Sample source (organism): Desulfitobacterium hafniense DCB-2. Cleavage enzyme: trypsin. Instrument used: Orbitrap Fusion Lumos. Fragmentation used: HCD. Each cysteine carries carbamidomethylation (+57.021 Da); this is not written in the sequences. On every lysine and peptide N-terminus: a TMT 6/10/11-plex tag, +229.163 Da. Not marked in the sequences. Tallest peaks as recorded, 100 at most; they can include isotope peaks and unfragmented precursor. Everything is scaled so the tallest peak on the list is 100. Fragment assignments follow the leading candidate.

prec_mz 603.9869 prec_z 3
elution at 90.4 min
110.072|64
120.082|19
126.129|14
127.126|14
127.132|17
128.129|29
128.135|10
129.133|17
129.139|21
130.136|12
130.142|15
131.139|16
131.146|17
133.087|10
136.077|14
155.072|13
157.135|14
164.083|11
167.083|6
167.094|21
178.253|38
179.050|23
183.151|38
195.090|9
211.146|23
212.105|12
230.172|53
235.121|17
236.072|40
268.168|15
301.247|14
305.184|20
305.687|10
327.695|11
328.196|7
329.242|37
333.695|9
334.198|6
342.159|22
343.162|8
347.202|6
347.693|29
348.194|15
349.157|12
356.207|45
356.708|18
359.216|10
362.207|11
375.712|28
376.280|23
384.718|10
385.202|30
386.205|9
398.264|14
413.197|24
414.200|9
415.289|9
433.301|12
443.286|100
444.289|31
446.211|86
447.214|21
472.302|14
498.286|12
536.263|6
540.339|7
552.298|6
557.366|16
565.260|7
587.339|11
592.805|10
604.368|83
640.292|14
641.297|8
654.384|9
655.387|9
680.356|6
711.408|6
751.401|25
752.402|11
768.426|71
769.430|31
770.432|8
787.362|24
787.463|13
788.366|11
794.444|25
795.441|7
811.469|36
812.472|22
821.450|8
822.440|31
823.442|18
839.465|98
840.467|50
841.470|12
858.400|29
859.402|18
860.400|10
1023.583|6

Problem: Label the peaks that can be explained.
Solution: 110.072 = imm H | 120.082 = imm F | 126.129 = tag reporter | 127.126 = tag reporter | 127.132 = tag reporter | 128.129 = tag reporter | 128.135 = tag reporter | 129.133 = tag reporter | 129.139 = tag reporter | 130.136 = tag reporter | 130.142 = tag reporter | 131.139 = tag reporter | 131.146 = tag reporter | 167.094 = internal GH-CO | 179.050 = y1 | 183.151 = internal PL-CO | 195.090 = internal GH | 211.146 = internal PL | 212.105 = internal NP | 230.172 = cleaved tag | 235.121 = internal HP | 236.072 = y2 | 268.168 = internal PLG | 301.247 = a1 | 329.242 = b1 | 342.159 = internal FGH | 343.162 = internal FGH iso1 | 349.157 = y3 | 413.197 = internal AFGH | 414.200 = internal AFGH iso1 | 415.289 = a2 | 443.286 = b2 | 444.289 = b2 iso1 | 446.211 = y4 | 447.214 = y4 iso1 | 540.339 = b3 | 640.292 = y6 | 641.297 = y6 iso1 | 654.384 = b4 | 711.408 = b5 | 751.401 = b6-NH3 | 752.402 = b6-NH3 iso1 | 768.426 = b6 | 769.430 = b6 iso1 | 770.432 = b6 iso2 | 787.362 = y7 | 788.366 = y7 iso1 | 811.469 = a7 | 812.472 = a7 iso1 | 821.450 = b7-H2O | 822.440 = b7-NH3 | 823.442 = b7-NH3 iso1 | 839.465 = b7 | 840.467 = b7 iso1 | 841.470 = b7 iso2 | 858.400 = y8 | 859.402 = y8 iso1 | 860.400 = y8 iso2 | 1023.583 = b9

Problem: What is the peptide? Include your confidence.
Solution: VNPNGGAIAFGHPLGC, confident

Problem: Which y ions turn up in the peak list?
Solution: y1, y2, y3, y4, y6, y7 and y8.